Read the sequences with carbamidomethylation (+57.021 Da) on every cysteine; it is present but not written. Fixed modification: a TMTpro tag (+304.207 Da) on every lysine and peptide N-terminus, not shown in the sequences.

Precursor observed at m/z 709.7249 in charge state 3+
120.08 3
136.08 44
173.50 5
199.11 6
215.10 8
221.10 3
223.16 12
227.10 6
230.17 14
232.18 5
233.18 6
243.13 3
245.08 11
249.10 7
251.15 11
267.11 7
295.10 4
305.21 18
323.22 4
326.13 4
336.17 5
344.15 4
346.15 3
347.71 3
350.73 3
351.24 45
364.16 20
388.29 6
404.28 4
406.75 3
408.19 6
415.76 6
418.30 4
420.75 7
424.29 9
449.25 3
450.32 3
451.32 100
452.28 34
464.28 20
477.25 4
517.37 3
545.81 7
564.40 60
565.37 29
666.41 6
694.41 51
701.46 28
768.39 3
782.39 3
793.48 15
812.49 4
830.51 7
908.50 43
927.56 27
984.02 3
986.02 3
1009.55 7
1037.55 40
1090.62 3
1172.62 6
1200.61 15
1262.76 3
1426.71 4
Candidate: FLEVDEYPEHIK
Confidence: confident
Elemental formula: C87[13C]14H153N17[15N]4O28 | Intensity explained: 88% | Bond coverage: 11 of 11 | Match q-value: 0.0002 | Observed mass: 2126.153 Da
What each peak is:
120.08 3 imm F
136.08 44 imm Y
173.50 5 ?
199.11 6 int PE-CO
215.10 8 int VD
221.10 3 ?
223.16 12 int HI-CO
227.10 6 int PE
230.17 14 ?
232.18 5 ?
233.18 6 ?
243.13 3 int LE
245.08 11 int DE
249.10 7 int EH-H2O
251.15 11 int HI
267.11 7 int EH
295.10 4 ?
305.21 18 tag ion
323.22 4 ?
326.13 4 int EVD-H2O
336.17 5 ?
344.15 4 int EVD
346.15 3 int PEH-H2O
347.71 3 ?
350.73 3 ?
351.24 45 y3(2+)
364.16 20 int PEH
388.29 6 ?
404.28 4 ?
406.75 3 y4-H2O(2+)
408.19 6 ?
415.76 6 y4(2+)
418.30 4 ?
420.75 7 ?
424.29 9 a1
449.25 3 ?
450.32 3 ?
451.32 100 y1
452.28 34 b1
464.28 20 y5(2+)
477.25 4 int PEHI
517.37 3 ?
545.81 7 y6(2+)
564.40 60 y2
565.37 29 b2
666.41 6 a3
694.41 51 b3
701.46 28 y3
768.39 3 ?
782.39 3 b10(2+)
793.48 15 b4
812.49 4 y4-H2O
830.51 7 y4
908.50 43 b5
927.56 27 y5
984.02 3 ?
986.02 3 ?
1009.55 7 a6
1037.55 40 b6
1090.62 3 y6
1172.62 6 a7
1200.61 15 b7
1262.76 3 ?
1426.71 4 b9

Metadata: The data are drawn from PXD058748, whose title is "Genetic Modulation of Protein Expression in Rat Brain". Sample from Rattus norvegicus. The sample: material: whole brain. Digestion of the proteins employed trypsin. Acquisition: HCD on Orbitrap Fusion.